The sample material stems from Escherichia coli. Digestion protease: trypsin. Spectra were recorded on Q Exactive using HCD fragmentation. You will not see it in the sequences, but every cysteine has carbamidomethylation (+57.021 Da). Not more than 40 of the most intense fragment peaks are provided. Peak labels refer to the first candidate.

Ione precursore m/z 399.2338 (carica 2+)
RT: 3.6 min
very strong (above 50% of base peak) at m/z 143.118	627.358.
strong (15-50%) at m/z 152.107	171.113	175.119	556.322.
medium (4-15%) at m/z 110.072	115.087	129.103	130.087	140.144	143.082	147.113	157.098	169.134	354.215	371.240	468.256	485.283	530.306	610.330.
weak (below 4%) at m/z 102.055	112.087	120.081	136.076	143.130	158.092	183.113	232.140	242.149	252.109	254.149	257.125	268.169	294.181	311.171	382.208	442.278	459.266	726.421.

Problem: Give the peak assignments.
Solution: y1 +R at 175.119; y2 +K(cr) at 371.240; y3 +N at 485.283; y4 +A at 556.322; y5 +A at 627.358; y6 +V at 726.421; b2 +AV at 171.113; b3 +A at 242.149; y1-NH3 at 158.092; y2-NH3 at 354.215; y3-NH3 at 468.256; y5-NH3 at 610.330; a2 at 143.118; internal AA-CO at 115.087; internal AA at 143.082; internal AAN at 257.125; internal NK(cr) at 311.171; internal ANK(cr) at 382.208; Imm-R-NH3 at 112.087

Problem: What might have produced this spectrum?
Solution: AVAANK(cr)R (prob. 0.99)

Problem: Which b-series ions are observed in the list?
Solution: b2 and b3.

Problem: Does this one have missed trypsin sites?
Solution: None were missed.

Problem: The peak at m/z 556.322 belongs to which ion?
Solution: m/z 556.322 = y4; the last 4 residues (ANKR), charge 1+.